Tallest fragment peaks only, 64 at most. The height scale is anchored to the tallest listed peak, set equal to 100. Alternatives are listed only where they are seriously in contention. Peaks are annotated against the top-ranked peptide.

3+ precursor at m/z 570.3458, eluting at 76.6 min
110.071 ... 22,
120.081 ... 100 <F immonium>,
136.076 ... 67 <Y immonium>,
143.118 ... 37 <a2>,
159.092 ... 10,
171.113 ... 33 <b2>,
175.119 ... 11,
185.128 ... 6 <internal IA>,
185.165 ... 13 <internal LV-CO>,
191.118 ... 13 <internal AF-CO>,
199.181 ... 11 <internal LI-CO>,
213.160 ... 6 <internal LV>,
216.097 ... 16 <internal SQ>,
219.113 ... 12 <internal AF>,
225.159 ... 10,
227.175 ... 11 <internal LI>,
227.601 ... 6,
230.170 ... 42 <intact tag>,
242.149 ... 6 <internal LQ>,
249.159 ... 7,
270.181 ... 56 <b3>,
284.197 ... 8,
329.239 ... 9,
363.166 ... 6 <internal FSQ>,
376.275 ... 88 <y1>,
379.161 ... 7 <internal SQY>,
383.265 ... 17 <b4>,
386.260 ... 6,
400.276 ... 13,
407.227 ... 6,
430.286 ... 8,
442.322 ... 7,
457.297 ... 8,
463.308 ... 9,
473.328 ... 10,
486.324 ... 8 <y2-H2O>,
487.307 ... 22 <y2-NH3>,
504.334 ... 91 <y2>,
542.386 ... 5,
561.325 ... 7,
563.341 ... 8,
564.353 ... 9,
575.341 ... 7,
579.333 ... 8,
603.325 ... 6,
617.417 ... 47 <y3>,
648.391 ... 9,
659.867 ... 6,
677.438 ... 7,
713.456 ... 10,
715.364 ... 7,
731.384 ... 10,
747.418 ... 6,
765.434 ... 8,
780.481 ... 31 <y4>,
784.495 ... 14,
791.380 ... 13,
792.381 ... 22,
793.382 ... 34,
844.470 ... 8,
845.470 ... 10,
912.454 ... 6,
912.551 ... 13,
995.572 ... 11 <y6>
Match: GLVLIAFSQYLQK[TMT6plex]
Posterior probability: 99%
Mods: a TMT 6/10/11-plex tag on K13
Theoretical neutral mass: 1708.0126 Da
Share of listed intensity explained: 66%
Bonds covered: 8 of 12
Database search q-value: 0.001
Protein's organism: Mus musculus
Observed mass: 1708.016 Da
Order not shown by the fragments: G1-L2, I5-F7, S8-Q9

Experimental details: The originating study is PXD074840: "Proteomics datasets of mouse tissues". Origin (species): Mus musculus. Recorded for this sample: strain: C57BL/6N; sex: male and female mixed in TMT set. The digesting enzyme was trypsin. Peptides were fragmented with HCD and the spectra were recorded on Orbitrap Exploris 240.